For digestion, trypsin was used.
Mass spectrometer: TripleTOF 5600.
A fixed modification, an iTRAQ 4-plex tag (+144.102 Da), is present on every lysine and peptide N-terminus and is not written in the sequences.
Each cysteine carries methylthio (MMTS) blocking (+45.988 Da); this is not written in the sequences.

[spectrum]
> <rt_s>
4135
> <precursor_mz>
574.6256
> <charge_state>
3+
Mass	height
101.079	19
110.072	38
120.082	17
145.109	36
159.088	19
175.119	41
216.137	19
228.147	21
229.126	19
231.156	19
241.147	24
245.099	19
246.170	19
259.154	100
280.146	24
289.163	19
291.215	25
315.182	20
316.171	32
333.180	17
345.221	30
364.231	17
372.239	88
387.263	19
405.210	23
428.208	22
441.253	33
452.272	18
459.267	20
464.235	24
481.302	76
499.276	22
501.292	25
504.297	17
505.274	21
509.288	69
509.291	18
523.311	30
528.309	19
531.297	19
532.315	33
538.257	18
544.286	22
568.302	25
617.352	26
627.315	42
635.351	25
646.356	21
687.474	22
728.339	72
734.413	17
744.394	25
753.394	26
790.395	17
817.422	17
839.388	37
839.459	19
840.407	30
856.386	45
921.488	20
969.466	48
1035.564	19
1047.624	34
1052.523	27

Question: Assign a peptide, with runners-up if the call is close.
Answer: NIHPM[Oxidation]LQTYMSAR
Certainty: confident
Other contenders: nothing close

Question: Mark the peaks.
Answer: 175.119: y1, 464.235: y4, 728.339: y6, 856.386: y7, 969.466: y8, 259.154: b1, 372.239: b2, 509.291: b3, 753.394: b5, 228.147: y2-H2O, 229.126: y2-NH3, 315.182: y3-H2O, 1052.523: y9-CH4SO, 231.156: a1, 481.302: a3, 110.072: Imm-H, 145.109: whole tag

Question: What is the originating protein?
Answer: Disulfide reductase (DN052_09105, A0A2W1KFS0), residues 50 to 62 (not unique: other genes encoding it, 1).

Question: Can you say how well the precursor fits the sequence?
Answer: Since the calculated m/z is 574.6243, the error works out to +2.3 ppm.

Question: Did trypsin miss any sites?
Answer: It has none.

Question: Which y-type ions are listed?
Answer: y1, y4, y6, y7 and y8.